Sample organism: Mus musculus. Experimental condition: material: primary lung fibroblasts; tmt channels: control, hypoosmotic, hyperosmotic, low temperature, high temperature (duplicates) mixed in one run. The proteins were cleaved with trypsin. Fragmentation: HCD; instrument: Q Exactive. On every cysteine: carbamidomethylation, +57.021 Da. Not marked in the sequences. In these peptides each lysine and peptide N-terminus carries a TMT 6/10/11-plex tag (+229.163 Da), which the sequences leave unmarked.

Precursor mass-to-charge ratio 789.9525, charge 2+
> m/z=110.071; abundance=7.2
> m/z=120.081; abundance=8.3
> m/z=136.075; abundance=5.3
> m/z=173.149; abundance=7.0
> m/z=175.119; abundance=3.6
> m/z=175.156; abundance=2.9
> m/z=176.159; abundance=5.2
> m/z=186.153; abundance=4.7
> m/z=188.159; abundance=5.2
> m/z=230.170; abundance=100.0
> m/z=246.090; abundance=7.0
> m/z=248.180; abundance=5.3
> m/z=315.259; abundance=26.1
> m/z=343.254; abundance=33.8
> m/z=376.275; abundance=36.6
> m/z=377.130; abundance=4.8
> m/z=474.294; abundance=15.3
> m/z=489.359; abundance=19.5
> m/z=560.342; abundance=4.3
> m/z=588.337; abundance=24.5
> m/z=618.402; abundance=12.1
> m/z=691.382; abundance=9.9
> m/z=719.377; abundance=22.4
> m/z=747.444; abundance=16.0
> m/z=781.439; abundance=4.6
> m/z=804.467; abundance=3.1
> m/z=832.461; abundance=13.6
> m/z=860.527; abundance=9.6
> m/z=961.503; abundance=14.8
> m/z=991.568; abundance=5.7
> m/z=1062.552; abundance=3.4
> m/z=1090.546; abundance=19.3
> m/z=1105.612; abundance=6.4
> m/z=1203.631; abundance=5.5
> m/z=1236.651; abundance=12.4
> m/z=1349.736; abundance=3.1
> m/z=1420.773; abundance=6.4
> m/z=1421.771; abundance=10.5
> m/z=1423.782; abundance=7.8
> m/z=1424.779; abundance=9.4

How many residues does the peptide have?
Residue count: 9.

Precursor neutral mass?
1577.890 Da, obtained as 2 × (m/z − 1.00728).

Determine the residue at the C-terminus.
Lysine, K.

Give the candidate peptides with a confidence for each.
IMNMIEEIK (99%)

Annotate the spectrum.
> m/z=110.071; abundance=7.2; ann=?
> m/z=120.081; abundance=8.3; ann=?
> m/z=136.075; abundance=5.3; ann=?
> m/z=173.149; abundance=7.0; ann=?
> m/z=175.119; abundance=3.6; ann=?
> m/z=175.156; abundance=2.9; ann=?
> m/z=176.159; abundance=5.2; ann=?
> m/z=186.153; abundance=4.7; ann=?
> m/z=188.159; abundance=5.2; ann=?
> m/z=230.170; abundance=100.0; ann=tag ion
> m/z=246.090; abundance=7.0; ann=int. MN
> m/z=248.180; abundance=5.3; ann=?
> m/z=315.259; abundance=26.1; ann=a1
> m/z=343.254; abundance=33.8; ann=b1
> m/z=376.275; abundance=36.6; ann=y1
> m/z=377.130; abundance=4.8; ann=int. MNM
> m/z=474.294; abundance=15.3; ann=b2
> m/z=489.359; abundance=19.5; ann=y2
> m/z=560.342; abundance=4.3; ann=a3
> m/z=588.337; abundance=24.5; ann=b3
> m/z=618.402; abundance=12.1; ann=y3
> m/z=691.382; abundance=9.9; ann=a4
> m/z=719.377; abundance=22.4; ann=b4
> m/z=747.444; abundance=16.0; ann=y4
> m/z=781.439; abundance=4.6; ann=parent-NH3^2
> m/z=804.467; abundance=3.1; ann=a5
> m/z=832.461; abundance=13.6; ann=b5
> m/z=860.527; abundance=9.6; ann=y5
> m/z=961.503; abundance=14.8; ann=b6
> m/z=991.568; abundance=5.7; ann=y6
> m/z=1062.552; abundance=3.4; ann=a7
> m/z=1090.546; abundance=19.3; ann=b7
> m/z=1105.612; abundance=6.4; ann=y7
> m/z=1203.631; abundance=5.5; ann=b8
> m/z=1236.651; abundance=12.4; ann=y8
> m/z=1349.736; abundance=3.1; ann=?
> m/z=1420.773; abundance=6.4; ann=?
> m/z=1421.771; abundance=10.5; ann=?
> m/z=1423.782; abundance=7.8; ann=?
> m/z=1424.779; abundance=9.4; ann=?

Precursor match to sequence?
m/z calculated: 789.9536. Resulting error: -1.4 ppm.

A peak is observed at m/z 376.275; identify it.
m/z 376.275 is identified as y1, representing the last residue (K), charge 1+.

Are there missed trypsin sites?
None were missed.

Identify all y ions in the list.
y1, y2, y3, y4, y5, y6, y7 and y8.